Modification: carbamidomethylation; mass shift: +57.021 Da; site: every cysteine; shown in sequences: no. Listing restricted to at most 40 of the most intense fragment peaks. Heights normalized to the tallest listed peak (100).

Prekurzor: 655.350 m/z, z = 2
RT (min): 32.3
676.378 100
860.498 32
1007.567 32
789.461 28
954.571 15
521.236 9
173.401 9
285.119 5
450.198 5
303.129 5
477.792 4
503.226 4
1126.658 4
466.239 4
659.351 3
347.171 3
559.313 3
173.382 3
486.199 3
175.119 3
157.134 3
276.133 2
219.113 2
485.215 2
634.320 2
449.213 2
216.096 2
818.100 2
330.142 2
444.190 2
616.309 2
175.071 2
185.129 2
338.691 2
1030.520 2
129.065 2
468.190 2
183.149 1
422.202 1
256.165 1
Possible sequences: {"SSQFAIPIYQR": "99%"}
PTMs: none
Elemental formula: C60H92N16O17
Monoisotopic mass: 1308.6826 Da
Matched intensity: 82%
Cleavages seen: 7 of 10
Species: Ferrimicrobium acidiphilum
Precursor neutral mass: 1308.685 Da
Order not fixed by the main ion series: P7-I8, Y9-Q10
Matched peaks:
175.119: y1+
466.239: y3+
676.378: y5+
338.691: y5++
789.461: y6+
860.498: y7+
1007.567: y8+
175.071: b2+
303.129: b3+
450.198: b4+
521.236: b5+
634.320: b6+
449.213: y3-NH3+
659.351: y5-NH3+
285.119: b3-H2O+
503.226: b5-H2O+
616.309: b6-H2O+
422.202: a4+
157.134: internal-AI-CO
185.129: internal-AI
216.096: internal-SQ
219.113: internal-FA
276.133: internal-QF
347.171: internal-QFA

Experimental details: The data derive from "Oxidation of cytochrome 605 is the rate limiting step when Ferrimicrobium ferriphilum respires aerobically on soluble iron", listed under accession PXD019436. organism=Ferrimicrobium acidiphilum DSM 19497. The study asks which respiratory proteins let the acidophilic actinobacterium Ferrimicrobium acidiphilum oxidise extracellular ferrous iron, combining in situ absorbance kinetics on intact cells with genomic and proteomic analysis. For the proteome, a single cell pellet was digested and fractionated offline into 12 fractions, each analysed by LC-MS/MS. Experimental condition: run type: fraction series; strain: DSM 19497; material: cells; fraction: basic reverse phase fraction 11. Protein cleavage by trypsin. Mass spectrometer: Orbitrap Fusion. Fragmentation method: HCD.